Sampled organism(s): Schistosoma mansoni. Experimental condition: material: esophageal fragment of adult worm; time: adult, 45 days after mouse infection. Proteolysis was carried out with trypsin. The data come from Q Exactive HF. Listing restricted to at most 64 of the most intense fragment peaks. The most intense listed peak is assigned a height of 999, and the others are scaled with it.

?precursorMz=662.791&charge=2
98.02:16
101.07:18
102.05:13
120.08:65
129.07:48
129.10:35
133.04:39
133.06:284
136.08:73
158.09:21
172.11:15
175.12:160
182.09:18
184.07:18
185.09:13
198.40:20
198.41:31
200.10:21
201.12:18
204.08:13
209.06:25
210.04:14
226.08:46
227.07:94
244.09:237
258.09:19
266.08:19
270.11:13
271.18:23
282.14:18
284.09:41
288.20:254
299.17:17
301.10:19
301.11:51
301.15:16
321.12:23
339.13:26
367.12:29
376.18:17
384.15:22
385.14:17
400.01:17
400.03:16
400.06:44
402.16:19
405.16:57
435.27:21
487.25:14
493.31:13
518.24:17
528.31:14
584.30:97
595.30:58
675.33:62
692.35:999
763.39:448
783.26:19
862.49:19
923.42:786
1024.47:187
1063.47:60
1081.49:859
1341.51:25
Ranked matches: {"DQGTC(cam)APC(cam)FIR": "very high, 99%"}
Chemical formula: C54H85N17O18S2; Calculated monoisotopic mass: 1323.5700 Da; Intensity explained: 80%; Bond coverage: 9 of 10; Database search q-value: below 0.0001; Organism: Schistosoma mansoni; Stretches of unproven order: D1-Q2
Assignments:
imm(Q) 101.07
imm(F) 120.08
imm(C(cam)) 133.04
y1-NH3 158.09
y1 175.12
b2-H2O 226.08
b2-NH3 227.07
b2 244.09
int. PC(cam) 258.09
y2-NH3 271.18
b3-NH3 284.09
y2 288.20
b3 301.11
b4-H2O 384.15
b4-NH3 385.14
b4 402.16
int. PC(cam)F 405.16
y3 435.27
int. PC(cam)FI 518.24
y4 595.30
y5-NH3 675.33
y5 692.35
y6 763.39
y7 923.42
y8 1024.47
y9-H2O 1063.47
y9 1081.49